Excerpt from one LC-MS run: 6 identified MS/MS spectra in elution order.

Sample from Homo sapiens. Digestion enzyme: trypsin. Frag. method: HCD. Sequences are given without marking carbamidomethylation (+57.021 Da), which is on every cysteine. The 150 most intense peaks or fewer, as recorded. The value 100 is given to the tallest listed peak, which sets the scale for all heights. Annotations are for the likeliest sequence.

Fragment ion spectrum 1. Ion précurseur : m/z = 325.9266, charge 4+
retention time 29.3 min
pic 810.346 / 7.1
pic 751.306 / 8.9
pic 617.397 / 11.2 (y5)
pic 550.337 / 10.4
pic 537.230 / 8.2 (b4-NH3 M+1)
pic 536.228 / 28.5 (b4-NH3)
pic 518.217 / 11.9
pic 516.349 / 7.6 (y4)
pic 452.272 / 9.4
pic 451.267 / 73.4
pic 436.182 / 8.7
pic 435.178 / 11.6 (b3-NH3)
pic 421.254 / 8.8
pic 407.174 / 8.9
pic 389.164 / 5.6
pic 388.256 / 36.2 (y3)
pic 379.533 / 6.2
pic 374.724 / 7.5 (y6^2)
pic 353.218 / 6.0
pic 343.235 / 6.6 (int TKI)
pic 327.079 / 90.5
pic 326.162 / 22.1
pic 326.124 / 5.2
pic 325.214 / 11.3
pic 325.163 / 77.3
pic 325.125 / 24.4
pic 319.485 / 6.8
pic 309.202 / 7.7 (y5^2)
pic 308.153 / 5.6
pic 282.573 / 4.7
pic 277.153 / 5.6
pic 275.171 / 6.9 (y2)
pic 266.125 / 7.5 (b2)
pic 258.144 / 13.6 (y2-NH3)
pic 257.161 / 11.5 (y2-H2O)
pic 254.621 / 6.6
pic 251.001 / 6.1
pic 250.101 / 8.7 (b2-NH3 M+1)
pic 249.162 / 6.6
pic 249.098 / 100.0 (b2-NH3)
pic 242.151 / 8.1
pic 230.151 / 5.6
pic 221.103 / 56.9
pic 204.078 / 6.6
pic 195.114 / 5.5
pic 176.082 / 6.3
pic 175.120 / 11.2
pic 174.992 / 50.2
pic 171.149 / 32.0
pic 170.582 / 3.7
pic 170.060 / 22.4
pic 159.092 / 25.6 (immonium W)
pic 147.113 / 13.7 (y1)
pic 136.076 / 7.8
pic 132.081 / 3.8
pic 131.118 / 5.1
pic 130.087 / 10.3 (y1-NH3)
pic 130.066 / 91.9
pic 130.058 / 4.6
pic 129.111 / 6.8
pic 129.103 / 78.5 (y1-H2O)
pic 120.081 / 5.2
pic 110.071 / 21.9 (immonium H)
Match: QHWTMTKIQK, 0.99
Chemical formula: C58H93N17O15S
Precursor mass error: +1.2 ppm
Backbone bonds with an ion: 7 of 9
Protein match: Transcription intermediary factor 1-beta (TRIM28, Q13263)
Measured neutral mass: 1299.677 Da

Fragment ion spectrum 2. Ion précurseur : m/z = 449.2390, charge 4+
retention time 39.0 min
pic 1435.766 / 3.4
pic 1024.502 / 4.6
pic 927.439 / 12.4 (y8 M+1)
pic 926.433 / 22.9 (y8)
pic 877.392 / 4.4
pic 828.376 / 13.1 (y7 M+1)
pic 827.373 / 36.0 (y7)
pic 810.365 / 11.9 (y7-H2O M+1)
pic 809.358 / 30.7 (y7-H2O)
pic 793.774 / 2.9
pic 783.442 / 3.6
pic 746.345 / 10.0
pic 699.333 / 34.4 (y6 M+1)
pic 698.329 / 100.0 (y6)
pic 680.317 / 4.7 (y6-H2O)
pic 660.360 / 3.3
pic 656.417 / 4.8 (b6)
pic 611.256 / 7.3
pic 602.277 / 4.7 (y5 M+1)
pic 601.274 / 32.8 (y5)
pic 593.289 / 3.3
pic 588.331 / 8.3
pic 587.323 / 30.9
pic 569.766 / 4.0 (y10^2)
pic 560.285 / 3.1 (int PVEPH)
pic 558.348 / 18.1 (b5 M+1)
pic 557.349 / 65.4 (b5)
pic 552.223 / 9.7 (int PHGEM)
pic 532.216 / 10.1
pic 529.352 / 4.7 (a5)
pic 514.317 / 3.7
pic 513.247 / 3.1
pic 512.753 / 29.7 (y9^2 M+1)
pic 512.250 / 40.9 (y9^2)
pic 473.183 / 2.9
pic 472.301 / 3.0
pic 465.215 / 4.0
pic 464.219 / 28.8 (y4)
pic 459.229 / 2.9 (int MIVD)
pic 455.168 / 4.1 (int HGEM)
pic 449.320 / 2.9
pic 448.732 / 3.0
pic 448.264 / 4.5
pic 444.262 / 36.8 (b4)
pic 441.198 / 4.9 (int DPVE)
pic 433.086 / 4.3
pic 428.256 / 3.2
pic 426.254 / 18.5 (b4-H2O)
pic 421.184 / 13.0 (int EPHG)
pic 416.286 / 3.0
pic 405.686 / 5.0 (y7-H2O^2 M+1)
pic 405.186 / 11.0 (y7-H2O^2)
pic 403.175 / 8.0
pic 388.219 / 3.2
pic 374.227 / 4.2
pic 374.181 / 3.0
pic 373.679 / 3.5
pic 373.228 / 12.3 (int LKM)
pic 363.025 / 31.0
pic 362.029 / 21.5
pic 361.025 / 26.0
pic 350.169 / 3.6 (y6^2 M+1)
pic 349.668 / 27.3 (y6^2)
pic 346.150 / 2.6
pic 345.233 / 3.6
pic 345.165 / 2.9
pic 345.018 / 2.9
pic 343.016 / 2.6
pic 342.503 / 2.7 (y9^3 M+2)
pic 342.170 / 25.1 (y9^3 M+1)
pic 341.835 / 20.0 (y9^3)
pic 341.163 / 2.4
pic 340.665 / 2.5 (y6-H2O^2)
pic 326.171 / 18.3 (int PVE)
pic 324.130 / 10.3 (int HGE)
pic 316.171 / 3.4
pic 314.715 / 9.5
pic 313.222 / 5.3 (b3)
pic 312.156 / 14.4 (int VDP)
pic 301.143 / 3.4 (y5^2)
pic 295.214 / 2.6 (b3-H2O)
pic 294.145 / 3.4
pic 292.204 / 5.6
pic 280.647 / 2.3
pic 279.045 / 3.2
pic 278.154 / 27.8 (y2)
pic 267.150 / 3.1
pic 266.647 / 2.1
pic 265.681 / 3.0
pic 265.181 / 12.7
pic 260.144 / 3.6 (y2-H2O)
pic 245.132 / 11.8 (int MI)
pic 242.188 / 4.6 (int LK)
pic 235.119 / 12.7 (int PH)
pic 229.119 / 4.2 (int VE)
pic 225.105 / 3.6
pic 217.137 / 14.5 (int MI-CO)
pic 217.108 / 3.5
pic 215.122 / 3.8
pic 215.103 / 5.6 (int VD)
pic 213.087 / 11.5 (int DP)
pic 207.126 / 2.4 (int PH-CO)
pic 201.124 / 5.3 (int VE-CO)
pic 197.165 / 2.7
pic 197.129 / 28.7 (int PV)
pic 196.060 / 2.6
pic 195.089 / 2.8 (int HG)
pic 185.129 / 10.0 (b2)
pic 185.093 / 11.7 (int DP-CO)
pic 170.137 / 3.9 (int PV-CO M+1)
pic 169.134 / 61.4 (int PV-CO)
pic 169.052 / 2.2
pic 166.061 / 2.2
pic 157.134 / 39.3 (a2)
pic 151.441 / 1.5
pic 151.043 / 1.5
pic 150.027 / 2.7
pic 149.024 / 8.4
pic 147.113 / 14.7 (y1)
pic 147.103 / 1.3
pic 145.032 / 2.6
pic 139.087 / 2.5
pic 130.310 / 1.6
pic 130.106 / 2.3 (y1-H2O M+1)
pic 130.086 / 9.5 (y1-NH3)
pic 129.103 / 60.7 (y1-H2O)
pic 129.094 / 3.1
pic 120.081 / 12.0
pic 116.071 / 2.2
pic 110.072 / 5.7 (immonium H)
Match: ALKMIVDPVEPHGEMK, 0.99
Chemical formula: C79H132N20O23S2
Precursor mass error: +3.0 ppm
Backbone bonds with an ion: 13 of 15
Protein match: Transcription intermediary factor 1-beta (TRIM28, Q13263)
Measured neutral mass: 1792.927 Da

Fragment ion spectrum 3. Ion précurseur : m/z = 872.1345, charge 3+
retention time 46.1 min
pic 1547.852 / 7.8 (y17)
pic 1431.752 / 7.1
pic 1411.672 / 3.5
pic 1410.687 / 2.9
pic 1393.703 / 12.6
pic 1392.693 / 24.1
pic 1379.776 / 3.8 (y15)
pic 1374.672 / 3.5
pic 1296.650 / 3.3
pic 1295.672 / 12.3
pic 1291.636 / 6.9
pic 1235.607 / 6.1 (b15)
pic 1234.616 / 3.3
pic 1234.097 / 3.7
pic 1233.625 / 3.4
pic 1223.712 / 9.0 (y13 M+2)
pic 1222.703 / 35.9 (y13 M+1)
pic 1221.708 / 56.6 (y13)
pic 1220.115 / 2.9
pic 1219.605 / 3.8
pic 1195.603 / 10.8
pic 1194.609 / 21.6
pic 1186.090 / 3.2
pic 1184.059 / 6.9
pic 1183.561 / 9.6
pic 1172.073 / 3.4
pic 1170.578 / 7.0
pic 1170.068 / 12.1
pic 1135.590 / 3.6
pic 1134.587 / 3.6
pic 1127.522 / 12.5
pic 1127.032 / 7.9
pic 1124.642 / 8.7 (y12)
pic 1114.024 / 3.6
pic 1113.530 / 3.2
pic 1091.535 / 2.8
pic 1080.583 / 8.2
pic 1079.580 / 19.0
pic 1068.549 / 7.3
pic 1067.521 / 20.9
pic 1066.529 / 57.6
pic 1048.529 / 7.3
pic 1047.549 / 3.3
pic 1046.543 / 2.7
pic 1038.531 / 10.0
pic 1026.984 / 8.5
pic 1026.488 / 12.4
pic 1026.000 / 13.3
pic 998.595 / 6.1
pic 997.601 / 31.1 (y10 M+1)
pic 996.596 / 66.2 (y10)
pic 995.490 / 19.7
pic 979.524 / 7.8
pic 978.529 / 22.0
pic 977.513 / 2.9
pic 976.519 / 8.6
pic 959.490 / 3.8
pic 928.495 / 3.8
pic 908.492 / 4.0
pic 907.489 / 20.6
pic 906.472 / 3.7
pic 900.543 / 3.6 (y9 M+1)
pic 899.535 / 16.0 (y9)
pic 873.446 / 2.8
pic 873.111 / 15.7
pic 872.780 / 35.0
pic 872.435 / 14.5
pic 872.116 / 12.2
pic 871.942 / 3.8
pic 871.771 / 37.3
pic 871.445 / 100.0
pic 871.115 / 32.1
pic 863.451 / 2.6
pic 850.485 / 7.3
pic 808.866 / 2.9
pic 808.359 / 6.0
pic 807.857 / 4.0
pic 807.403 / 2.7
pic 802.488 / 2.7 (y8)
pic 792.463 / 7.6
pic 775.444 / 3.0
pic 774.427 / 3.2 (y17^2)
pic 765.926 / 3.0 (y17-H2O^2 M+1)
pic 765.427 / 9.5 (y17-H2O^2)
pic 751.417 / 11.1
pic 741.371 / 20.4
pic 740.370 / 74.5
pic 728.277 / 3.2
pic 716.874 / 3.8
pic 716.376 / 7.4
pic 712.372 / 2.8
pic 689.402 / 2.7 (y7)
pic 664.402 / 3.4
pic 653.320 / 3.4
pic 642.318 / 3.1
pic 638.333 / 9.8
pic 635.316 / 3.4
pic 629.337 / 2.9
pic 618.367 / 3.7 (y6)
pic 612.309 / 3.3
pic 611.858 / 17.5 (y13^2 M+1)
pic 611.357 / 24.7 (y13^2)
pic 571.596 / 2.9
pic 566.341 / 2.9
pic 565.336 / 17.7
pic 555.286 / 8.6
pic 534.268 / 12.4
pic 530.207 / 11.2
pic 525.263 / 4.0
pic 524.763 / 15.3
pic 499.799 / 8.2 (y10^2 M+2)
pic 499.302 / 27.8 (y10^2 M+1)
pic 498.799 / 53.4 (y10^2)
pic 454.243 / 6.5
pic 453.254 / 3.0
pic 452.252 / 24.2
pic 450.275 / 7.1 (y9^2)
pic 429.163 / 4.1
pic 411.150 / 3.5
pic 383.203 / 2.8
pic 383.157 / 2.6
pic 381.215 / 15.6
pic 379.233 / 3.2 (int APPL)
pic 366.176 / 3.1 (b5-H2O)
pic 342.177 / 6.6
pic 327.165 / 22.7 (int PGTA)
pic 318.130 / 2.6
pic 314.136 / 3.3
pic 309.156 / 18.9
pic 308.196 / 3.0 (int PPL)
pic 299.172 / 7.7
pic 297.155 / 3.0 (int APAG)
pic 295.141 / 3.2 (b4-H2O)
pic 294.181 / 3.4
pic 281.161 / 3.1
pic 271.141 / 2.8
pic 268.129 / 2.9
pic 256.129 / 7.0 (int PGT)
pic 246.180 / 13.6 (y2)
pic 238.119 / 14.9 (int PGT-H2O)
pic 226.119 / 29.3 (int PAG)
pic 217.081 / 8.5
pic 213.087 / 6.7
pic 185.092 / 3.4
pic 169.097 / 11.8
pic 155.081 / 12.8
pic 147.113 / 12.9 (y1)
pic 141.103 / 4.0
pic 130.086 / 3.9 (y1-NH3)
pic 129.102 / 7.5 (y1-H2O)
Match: (+42.01)-GAAAAATGQPGTAPAGTPGAPPLAGMAIVK, 0.90
Chemical formula: C114H188N32O36S
Precursor mass error: +8.9 ppm
Backbone bonds with an ion: 11 of 29
Protein match: Transcription intermediary factor 1-beta (TRIM28, Q13263)
Measured neutral mass: 2613.382 Da

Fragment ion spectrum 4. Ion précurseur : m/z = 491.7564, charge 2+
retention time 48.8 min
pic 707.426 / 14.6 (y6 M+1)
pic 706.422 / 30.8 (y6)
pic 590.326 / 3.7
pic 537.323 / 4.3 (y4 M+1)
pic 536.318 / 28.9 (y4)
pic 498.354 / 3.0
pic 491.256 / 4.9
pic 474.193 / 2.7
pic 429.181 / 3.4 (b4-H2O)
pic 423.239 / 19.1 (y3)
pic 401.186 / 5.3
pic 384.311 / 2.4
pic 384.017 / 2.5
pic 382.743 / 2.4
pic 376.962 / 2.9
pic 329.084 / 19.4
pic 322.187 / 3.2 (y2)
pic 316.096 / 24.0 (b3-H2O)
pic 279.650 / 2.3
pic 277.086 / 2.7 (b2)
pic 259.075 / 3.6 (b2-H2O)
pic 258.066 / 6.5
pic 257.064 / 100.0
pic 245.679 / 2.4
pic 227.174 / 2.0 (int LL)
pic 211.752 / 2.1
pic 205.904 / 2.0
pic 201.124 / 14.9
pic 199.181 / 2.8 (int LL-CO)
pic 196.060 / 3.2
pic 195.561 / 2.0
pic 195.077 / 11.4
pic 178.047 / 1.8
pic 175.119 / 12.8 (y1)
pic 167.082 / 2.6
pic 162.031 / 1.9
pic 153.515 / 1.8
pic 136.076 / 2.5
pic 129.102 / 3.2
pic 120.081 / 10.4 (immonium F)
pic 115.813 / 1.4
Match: EM(+15.99)GLLTFR, 0.99
Chemical formula: C43H71N11O13S
Precursor mass error: +2.9 ppm
Backbone bonds with an ion: 5 of 7
Measured neutral mass: 981.498 Da

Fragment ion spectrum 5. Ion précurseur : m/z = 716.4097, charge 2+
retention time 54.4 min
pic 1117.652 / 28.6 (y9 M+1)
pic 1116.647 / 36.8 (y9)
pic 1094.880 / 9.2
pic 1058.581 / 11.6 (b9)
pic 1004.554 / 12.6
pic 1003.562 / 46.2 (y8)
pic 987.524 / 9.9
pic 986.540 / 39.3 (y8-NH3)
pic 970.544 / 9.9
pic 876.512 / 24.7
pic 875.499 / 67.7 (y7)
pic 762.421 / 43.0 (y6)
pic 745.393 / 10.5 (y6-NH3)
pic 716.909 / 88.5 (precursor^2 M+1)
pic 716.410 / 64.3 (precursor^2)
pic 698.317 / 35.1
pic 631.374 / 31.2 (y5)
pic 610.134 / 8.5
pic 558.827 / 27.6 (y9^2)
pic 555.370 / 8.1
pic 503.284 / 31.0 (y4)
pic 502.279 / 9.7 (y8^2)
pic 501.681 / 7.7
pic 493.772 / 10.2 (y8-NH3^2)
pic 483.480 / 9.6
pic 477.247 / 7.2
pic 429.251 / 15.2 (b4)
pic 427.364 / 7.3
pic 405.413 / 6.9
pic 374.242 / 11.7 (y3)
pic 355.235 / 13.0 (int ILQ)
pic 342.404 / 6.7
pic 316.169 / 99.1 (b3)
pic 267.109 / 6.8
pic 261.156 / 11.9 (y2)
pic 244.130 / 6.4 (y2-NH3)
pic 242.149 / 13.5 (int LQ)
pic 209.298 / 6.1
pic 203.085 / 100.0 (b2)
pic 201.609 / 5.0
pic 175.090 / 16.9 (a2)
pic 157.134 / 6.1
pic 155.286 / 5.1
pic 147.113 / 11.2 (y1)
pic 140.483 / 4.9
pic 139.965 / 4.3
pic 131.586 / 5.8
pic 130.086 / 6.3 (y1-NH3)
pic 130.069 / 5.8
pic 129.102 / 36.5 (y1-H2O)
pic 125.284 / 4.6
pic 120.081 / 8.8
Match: MAILQIMKELNK, 0.99
Chemical formula: C63H114N16O17S2
Precursor mass error: +4.1 ppm
Backbone bonds with an ion: 10 of 11
Protein match: Transcription intermediary factor 1-beta (TRIM28, Q13263)
Measured neutral mass: 1430.805 Da

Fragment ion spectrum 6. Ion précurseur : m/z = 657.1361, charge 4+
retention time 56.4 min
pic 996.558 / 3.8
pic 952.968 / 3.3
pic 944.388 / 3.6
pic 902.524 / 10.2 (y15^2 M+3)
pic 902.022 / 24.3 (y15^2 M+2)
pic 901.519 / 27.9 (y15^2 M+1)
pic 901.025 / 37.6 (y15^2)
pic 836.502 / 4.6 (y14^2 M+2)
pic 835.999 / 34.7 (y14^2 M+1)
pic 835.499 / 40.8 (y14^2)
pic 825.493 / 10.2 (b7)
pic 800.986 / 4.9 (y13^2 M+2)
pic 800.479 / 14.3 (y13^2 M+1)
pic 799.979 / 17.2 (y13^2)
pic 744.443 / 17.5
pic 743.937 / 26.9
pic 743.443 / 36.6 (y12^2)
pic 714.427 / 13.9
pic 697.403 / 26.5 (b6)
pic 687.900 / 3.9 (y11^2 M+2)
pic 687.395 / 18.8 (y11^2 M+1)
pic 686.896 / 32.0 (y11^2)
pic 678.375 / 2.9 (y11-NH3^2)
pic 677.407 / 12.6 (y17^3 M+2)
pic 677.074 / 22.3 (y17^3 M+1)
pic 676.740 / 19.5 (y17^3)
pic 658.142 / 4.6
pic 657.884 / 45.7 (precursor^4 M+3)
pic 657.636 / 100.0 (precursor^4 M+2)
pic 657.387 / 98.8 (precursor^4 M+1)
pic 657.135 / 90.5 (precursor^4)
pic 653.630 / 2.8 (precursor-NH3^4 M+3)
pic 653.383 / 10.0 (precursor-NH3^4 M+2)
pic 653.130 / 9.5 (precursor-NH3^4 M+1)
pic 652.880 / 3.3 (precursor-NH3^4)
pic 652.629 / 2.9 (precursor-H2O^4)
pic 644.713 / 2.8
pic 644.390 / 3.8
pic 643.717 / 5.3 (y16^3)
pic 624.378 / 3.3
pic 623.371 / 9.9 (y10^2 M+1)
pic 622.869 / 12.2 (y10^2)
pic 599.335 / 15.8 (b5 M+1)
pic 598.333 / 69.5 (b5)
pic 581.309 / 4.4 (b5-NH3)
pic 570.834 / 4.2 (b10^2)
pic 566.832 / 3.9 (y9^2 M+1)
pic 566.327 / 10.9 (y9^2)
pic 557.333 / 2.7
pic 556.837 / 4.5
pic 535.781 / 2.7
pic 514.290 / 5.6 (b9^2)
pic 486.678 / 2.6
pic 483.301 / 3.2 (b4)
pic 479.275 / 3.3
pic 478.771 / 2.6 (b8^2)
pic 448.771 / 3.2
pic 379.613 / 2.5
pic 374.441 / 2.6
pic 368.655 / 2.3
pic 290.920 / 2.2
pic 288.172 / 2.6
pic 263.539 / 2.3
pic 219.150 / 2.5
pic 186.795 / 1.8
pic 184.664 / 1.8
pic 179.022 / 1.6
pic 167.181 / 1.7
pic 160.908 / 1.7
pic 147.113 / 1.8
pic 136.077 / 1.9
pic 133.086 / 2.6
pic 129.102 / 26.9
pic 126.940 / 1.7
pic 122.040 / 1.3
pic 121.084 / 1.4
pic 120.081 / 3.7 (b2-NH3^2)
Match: RVQVDVKMAILQIMKELNKRGR, 0.90
Chemical formula: C113H205N37O30S2
Precursor mass error: +2.2 ppm
Backbone bonds with an ion: 10 of 21
Protein match: Transcription intermediary factor 1-beta (TRIM28, Q13263)
Measured neutral mass: 2624.515 Da